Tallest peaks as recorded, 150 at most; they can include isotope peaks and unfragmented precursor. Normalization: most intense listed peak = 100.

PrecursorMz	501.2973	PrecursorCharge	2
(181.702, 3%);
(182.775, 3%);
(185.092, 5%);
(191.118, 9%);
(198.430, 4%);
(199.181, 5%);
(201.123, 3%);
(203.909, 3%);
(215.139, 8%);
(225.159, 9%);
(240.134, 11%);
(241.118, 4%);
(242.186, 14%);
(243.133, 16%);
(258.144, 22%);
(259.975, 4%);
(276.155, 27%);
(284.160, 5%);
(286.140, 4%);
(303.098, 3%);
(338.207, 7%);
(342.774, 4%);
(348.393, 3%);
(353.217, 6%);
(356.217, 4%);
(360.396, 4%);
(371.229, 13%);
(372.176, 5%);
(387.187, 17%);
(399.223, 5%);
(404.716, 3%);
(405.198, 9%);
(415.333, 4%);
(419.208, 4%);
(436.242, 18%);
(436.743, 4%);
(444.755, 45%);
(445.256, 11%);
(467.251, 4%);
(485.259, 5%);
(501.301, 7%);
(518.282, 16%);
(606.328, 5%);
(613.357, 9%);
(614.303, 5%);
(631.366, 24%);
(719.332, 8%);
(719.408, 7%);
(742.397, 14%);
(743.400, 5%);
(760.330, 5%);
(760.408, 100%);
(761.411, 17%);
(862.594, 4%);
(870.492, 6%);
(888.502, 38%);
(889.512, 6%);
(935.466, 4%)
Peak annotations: 215.139 = int(EL-CO); 225.159 = b2-NH3; 242.186 = b2; 243.133 = int(EL); 258.144 = y2-H2O; 276.155 = y2; 338.207 = int(ELL-H2O); 353.217 = b3-H2O; 356.217 = int(ELL); 371.229 = b3; 372.176 = int(LEE); 387.187 = y3-H2O; 405.198 = y3; 436.242 = y7-NH3++; 436.743 = y7-NH3++ isotope; 444.755 = y7++; 445.256 = y7++ isotope; 485.259 = int(ELLE); 501.301 = p++; 518.282 = y4; 613.357 = y5-H2O; 631.366 = y5; 742.397 = y6-H2O; 743.400 = y6-H2O isotope; 760.408 = y6; 761.411 = y6 isotope; 870.492 = y7-H2O; 888.502 = y7; 889.512 = y7 isotope
Hits: {"IKELLEEK": "very strong, 99%"}
Elemental formula: C45H80N10O15
Monoisotopic mass: 1000.5805 Da
Mass error: -0.4 ppm
Backbone bonds with an ion: 6 of 7
Order taken from the database: E7-K8

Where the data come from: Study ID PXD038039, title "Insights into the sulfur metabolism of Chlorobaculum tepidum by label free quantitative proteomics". Sample origin: Chlorobaculum tepidum TLS. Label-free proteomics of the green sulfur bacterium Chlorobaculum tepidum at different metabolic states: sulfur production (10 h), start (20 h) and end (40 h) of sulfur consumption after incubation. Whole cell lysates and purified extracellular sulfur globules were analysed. Sample conditions: material: whole cell lysate; time: 20 hours post incubation. The protease here was trypsin. MS/MS fragmentation: HCD.